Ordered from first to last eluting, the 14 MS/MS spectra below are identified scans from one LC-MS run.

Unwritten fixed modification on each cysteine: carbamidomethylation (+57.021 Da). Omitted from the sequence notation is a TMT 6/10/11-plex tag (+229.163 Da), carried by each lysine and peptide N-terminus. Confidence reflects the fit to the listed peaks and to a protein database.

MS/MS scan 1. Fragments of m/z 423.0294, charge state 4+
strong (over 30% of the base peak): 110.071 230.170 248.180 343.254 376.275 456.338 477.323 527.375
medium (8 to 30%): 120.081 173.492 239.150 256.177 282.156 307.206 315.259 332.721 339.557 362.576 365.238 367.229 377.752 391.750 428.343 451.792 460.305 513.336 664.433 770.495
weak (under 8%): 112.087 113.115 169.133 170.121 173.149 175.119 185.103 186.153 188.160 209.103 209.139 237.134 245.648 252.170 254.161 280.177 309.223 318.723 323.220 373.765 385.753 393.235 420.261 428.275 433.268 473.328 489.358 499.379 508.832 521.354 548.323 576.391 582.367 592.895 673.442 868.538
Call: LLAHVRPPVTK
Estimated confidence: confident
Lower-ranked matches: none
Peak identities: H immonium = 110.071, R-NH3 immonium = 112.087, internal AH = 209.103, internal HV-CO = 209.139, tag ion = 230.170, internal HV = 237.134, internal RP = 254.161, internal VR = 256.177, b6+++ = 307.206, a1 = 315.259, b4++ = 332.721, b7+++ = 339.557, b1 = 343.254, y1 = 376.275, y5++ = 385.753, internal HVR = 393.235, a2 = 428.343, b6-NH3++ = 451.792, b2 = 456.338, b6++ = 460.305, y2 = 477.323, a3 = 499.379, b7++ = 508.832, y7++ = 513.336, b3 = 527.375, y3 = 576.391, b4 = 664.433, y4 = 673.442, y5 = 770.495

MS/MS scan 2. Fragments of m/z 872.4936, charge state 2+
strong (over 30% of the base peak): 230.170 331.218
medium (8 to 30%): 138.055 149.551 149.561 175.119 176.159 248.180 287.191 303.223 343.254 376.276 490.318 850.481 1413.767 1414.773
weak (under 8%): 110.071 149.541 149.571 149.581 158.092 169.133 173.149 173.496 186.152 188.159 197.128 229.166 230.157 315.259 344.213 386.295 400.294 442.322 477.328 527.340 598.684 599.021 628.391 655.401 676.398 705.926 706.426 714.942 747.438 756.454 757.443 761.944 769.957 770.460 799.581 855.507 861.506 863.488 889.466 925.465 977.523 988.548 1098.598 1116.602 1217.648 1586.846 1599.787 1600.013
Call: TPVTQVNEVTGTLR
Estimated confidence: confident
Lower-ranked matches: none
Taxon: Sus scrofa
Peak identities: y1-NH3 = 158.092, y1 = 175.119, tag ion = 230.170, a1 = 303.223, b1 = 331.218, b3 = 527.340, b4 = 628.391, b5 = 756.454, b6 = 855.507, p-H2O++ = 863.488, y8 = 889.466, y9 = 988.548, b8 = 1098.598, y10 = 1116.602, y11 = 1217.648, y13 = 1413.767, y13 iso1 = 1414.773

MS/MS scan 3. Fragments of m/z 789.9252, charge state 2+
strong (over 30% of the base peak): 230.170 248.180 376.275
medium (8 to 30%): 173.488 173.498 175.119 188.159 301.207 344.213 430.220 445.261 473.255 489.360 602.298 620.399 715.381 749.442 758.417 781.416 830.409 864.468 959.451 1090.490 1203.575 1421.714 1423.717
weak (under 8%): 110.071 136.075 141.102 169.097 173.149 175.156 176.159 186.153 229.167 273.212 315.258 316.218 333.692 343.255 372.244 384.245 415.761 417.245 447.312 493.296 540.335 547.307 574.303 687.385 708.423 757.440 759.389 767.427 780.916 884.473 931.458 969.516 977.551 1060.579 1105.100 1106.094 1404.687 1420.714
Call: NEEIDEMIK
Estimated confidence: confident
Lower-ranked matches: none
Peak identities: tag ion = 230.170, a1 = 316.218, b1 = 344.213, y1 = 376.275, a2 = 445.261, b2 = 473.255, y2 = 489.360, a3 = 574.303, b3 = 602.298, y3 = 620.399, a4 = 687.385, b4 = 715.381, y4 = 749.442, p-H2O++ = 780.916, p-NH3++ = 781.416, b5 = 830.409, y5 = 864.468, a6 = 931.458, b6 = 959.451, y6 = 977.551, b7 = 1090.490, b8 = 1203.575

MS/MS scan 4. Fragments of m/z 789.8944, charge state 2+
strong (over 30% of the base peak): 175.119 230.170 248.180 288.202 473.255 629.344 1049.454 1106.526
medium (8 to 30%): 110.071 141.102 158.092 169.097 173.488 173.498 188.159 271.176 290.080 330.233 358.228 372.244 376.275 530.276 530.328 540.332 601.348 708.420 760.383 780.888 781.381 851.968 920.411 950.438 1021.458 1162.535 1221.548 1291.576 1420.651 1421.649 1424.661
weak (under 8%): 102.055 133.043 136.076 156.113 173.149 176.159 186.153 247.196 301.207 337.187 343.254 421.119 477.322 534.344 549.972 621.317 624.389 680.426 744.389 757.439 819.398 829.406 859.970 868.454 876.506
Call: QDGVMCELEIR
Estimated confidence: confident
Lower-ranked matches: none
Peak identities: E immonium = 102.055, C(cam) immonium = 133.043, y1-NH3 = 158.092, y1 = 175.119, tag ion = 230.170, y2-NH3 = 271.176, y2 = 288.202, internal CE = 290.080, a1 = 330.233, b1 = 358.228, internal MCE = 421.119, b2 = 473.255, b3 = 530.276, y4 = 530.328, a4 = 601.348, b4 = 629.344, b5 = 760.383, p-H2O++ = 780.888, p-NH3++ = 781.381, y6 = 819.398, b6 = 920.411, y7 = 950.438, a7 = 1021.458, b7 = 1049.454, y9 = 1106.526, b8 = 1162.535, y10 = 1221.548, b9 = 1291.576

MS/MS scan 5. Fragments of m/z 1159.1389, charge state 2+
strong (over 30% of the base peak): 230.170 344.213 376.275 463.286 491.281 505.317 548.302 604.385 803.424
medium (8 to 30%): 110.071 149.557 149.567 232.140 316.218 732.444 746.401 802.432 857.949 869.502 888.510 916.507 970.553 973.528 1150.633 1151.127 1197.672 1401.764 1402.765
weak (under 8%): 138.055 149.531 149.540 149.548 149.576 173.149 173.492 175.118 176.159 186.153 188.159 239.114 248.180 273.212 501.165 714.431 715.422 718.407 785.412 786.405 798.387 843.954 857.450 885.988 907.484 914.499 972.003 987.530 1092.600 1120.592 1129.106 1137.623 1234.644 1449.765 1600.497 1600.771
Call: NFGPTGIGFGGLTHQVEK
Estimated confidence: confident
Lower-ranked matches: none
Taxon: Sus scrofa
Peak identities: H immonium = 110.071, tag ion = 230.170, internal TH = 239.114, a1 = 316.218, b1 = 344.213, y1 = 376.275, a2 = 463.286, b2 = 491.281, y2 = 505.317, b3 = 548.302, y3 = 604.385, y4-H2O = 714.431, y4-NH3 = 715.422, a5 = 718.407, y4 = 732.444, b5 = 746.401, b6-H2O = 785.412, b6 = 803.424, b15++ = 857.450, b15++ iso1 = 857.949, y5 = 869.502, a7 = 888.510, b7 = 916.507, y6 = 970.553, b8 = 973.528, y17++ = 987.530, a9 = 1092.600, b9 = 1120.592, p-NH3++ = 1150.633, p-NH3++ iso1 = 1151.127, y9 = 1197.672, b11 = 1234.644, y11 = 1401.764, y11 iso1 = 1402.765

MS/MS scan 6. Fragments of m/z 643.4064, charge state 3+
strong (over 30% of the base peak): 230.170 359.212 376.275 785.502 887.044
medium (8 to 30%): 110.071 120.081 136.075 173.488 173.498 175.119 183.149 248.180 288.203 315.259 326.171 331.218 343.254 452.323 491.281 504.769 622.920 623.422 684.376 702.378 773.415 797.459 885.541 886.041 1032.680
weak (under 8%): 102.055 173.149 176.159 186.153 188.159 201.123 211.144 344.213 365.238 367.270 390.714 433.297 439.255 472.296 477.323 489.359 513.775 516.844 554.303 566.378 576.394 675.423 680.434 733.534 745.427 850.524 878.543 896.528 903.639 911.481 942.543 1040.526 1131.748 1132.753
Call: EPIDIVEGIKK
Estimated confidence: confident
Lower-ranked matches: none
Peak identities: E immonium = 102.055, tag ion = 230.170, internal PID = 326.171, a1 = 331.218, b1 = 359.212, y2++ = 367.270, y1 = 376.275, internal PIDI = 439.255, y4++ = 452.323, y5++ = 516.844, y6++ = 566.378, y7++ = 622.920, y7++ iso1 = 623.422, y8++ = 680.434, b4 = 684.376, y2 = 733.534, y10++ = 785.502, b5 = 797.459, b6 = 896.528, y4 = 903.639, y5 = 1032.680, y6 = 1131.748, y6 iso1 = 1132.753

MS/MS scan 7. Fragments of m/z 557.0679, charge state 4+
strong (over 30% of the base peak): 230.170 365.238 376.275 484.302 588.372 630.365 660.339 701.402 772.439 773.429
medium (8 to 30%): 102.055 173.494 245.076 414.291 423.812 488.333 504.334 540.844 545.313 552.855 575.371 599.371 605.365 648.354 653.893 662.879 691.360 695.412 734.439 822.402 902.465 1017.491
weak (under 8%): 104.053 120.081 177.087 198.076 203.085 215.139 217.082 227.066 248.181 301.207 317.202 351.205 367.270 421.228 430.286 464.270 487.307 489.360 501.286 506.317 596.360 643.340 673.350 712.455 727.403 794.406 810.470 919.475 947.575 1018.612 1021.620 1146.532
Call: AITDAAM[+15.9949]MAEELKK
Estimated confidence: confident
Lower-ranked matches: none
Peak identities: E immonium = 102.055, M immonium = 104.053, tag ion = 230.170, b1 = 301.207, y2++ = 367.270, y1 = 376.275, b2 = 414.291, y3++ = 423.812, y4++ = 488.333, y5++ = 552.855, y6++ = 588.372, b4 = 630.365, y7++ = 653.893, b5 = 701.402, b6 = 772.439, b7 = 919.475

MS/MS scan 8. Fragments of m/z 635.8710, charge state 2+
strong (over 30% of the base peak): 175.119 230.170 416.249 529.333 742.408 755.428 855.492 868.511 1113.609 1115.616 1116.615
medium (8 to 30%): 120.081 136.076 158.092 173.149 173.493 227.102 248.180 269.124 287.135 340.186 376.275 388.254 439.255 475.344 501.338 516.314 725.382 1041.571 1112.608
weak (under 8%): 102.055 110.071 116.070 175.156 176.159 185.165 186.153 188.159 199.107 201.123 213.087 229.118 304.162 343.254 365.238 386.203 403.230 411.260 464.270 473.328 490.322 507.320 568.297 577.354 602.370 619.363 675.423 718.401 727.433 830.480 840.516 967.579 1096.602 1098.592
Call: WLPELVER
Estimated confidence: confident
Lower-ranked matches: none
Peak identities: E immonium = 102.055, y1-NH3 = 158.092, y1 = 175.119, internal PE-CO = 199.107, internal VE-CO = 201.123, internal PE = 227.102, internal VE = 229.118, tag ion = 230.170, y2-NH3 = 287.135, y2 = 304.162, internal LPE = 340.186, y3-NH3 = 386.203, a1 = 388.254, y3 = 403.230, b1 = 416.249, internal PELV = 439.255, a2 = 501.338, y4 = 516.314, b2 = 529.333, internal PELVE = 568.297, y6-NH3 = 725.382, a4 = 727.433, y6 = 742.408, b4 = 755.428, a5 = 840.516, y7 = 855.492, b5 = 868.511, b6 = 967.579

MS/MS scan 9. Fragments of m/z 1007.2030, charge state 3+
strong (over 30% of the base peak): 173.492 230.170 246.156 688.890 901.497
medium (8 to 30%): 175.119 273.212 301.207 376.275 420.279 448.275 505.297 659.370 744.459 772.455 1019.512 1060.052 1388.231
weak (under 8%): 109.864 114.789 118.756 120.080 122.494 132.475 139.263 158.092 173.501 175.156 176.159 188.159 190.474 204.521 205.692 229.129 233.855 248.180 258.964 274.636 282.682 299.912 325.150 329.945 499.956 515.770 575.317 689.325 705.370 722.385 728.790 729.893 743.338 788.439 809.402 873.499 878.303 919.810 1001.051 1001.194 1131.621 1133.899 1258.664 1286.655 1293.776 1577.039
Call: AFGPGLEPTGCIVDKPAEFTIDAR
Estimated confidence: confident
Lower-ranked matches: none
Peak identities: F immonium = 120.080, y1-NH3 = 158.092, y1 = 175.119, y2-NH3 = 229.129, tag ion = 230.170, y2 = 246.156, a1 = 273.212, b1 = 301.207, a2 = 420.279, b2 = 448.275, b3 = 505.297, y5 = 575.317, b5 = 659.370, y10++ = 688.890, y6 = 722.385, a6 = 744.459, b6 = 772.455, a7 = 873.499, b7 = 901.497, b15++ = 1001.051, p-H2O+++ = 1001.194, y9 = 1019.512, y17++ = 1060.052, y22++ = 1286.655

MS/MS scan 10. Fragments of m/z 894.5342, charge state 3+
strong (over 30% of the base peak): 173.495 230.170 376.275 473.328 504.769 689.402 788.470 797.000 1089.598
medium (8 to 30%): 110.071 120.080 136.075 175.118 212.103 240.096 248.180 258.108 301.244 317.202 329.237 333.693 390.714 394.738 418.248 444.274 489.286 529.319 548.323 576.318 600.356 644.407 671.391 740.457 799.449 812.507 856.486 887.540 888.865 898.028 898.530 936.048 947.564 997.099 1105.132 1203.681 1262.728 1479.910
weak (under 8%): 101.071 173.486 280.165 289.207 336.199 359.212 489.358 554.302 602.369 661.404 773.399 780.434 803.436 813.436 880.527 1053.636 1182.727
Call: STASLVVSDIPTVLTRPLEPK
Estimated confidence: confident
Lower-ranked matches: none
Peak identities: tag ion = 230.170, a1 = 289.207, b1 = 317.202, y1 = 376.275, b2 = 418.248, y2 = 473.328, b3 = 489.286, a4 = 548.323, b4 = 576.318, y3 = 602.369, a5 = 661.404, b5-H2O = 671.391, b5 = 689.402, y11++ = 740.457, b6 = 788.470, y12++ = 797.000, y5 = 812.507, b7 = 887.540, y14++ = 898.028, y14++ iso1 = 898.530, y15++ = 947.564, y16++ = 997.099, y17++ = 1053.636, b9 = 1089.598, b19++ = 1105.132, y11 = 1479.910

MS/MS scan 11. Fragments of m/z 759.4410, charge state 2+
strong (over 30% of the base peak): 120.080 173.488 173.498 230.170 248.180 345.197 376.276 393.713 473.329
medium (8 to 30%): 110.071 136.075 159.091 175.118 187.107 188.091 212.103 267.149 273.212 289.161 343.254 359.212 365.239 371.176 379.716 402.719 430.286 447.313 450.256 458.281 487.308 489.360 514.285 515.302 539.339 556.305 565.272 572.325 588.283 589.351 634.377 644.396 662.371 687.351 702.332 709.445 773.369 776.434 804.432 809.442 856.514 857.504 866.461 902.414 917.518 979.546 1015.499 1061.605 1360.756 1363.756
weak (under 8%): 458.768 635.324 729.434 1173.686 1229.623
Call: DLGFFGIYK
Estimated confidence: confident
Lower-ranked matches: none
Peak identities: F immonium = 120.080, Y immonium = 136.075, tag ion = 230.170, b1 = 345.197, y1 = 376.276, a2 = 430.286, b2 = 458.281, a3 = 487.308, b3 = 515.302, y2 = 539.339, a4 = 634.377, b4 = 662.371, y4 = 709.445, b5 = 809.442, y5 = 856.514, b6 = 866.461, b7 = 979.546, y8 = 1173.686

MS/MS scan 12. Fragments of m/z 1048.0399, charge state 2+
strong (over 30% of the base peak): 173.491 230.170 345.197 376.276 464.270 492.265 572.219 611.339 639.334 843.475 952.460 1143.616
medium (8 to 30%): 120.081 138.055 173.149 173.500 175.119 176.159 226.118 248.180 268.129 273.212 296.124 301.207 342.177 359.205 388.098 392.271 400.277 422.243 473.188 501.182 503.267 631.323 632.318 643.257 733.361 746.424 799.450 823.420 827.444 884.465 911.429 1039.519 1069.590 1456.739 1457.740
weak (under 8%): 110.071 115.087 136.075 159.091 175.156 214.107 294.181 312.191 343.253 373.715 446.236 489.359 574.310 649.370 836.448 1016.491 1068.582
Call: DFFPSEPLTVTWSPSR
Estimated confidence: confident
Lower-ranked matches: none
Peak identities: F immonium = 120.081, W immonium = 159.091, y1 = 175.119, tag ion = 230.170, internal PLT-H2O = 294.181, internal PLT = 312.191, y3-NH3 = 342.177, b1 = 345.197, y3 = 359.205, y4 = 446.236, a2 = 464.270, b2 = 492.265, a3 = 611.339, y5 = 632.318, b3 = 639.334, y6 = 733.361, b5 = 823.420, b6 = 952.460, p-NH3++ = 1039.519, y10 = 1143.616, y13 = 1456.739, y13 iso1 = 1457.740

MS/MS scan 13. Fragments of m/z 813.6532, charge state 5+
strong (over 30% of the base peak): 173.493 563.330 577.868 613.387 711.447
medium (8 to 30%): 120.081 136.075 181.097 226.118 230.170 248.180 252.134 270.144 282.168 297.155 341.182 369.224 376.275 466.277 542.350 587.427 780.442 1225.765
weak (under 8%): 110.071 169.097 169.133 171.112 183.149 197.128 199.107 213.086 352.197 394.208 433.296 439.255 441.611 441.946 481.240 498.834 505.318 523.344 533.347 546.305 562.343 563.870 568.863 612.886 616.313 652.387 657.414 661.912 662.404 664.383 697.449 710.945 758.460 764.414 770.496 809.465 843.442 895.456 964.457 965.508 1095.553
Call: KPAAGLSAAPVPTAAAAPSPAGAPLLDFGNDFVPPPPR
Estimated confidence: fairly confident
Lower-ranked matches: none
Taxon: Sus scrofa
Peak identities: F immonium = 120.081, internal PA = 169.097, internal PV-CO = 169.133, internal GL = 171.112, internal PT-H2O = 181.097, internal PV = 197.128, internal PT = 199.107, internal PAG = 226.118, tag ion = 230.170, internal PTA-H2O = 252.134, internal PTA = 270.144, y5++ = 282.168, internal PAAG = 297.155, internal PTAA = 341.182, y3-NH3 = 352.197, y3 = 369.224, internal PAGAP = 394.208, internal PLLD = 439.255, y4 = 466.277, internal PSPAGA = 481.240, b6++ = 498.834, b7-H2O++ = 533.347, b7++ = 542.350, y5-NH3 = 546.305, y5 = 563.330, b8-H2O++ = 568.863, b8++ = 577.868, b1 = 587.427, b9++ = 613.387, b10++ = 661.912, y6 = 662.404, b11++ = 711.447, y7 = 809.465, y10 = 1095.553, b9 = 1225.765

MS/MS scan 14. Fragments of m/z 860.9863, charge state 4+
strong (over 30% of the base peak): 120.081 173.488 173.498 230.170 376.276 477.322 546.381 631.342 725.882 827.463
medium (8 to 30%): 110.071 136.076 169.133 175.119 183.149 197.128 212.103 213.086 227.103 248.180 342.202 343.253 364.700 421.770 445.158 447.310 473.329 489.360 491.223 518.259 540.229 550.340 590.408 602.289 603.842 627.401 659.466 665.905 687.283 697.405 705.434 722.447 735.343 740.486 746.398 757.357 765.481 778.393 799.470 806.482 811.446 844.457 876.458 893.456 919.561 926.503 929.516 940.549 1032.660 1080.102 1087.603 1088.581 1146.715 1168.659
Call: QCLPVLLDVGTNNEELLRDPLYIGLK
Estimated confidence: fairly confident
Lower-ranked matches: none
Peak identities: Y immonium = 136.076, tag ion = 230.170, internal LLD = 342.202, y1 = 376.276, y2 = 489.360, b2 = 518.259, y3 = 546.381, b3 = 631.342, y4 = 659.466, y11++ = 765.481, a5 = 799.470, b5 = 827.463, b6 = 940.549, y7 = 1032.660, y17++ = 1087.603, b8 = 1168.659

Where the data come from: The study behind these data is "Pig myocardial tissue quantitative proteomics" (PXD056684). The biological source of the sample is Sus scrofa domesticus. Sample conditions: strain: Large White; material: myocardial tissue. Digestion protease: trypsin. Acquisition: HCD on Orbitrap Fusion.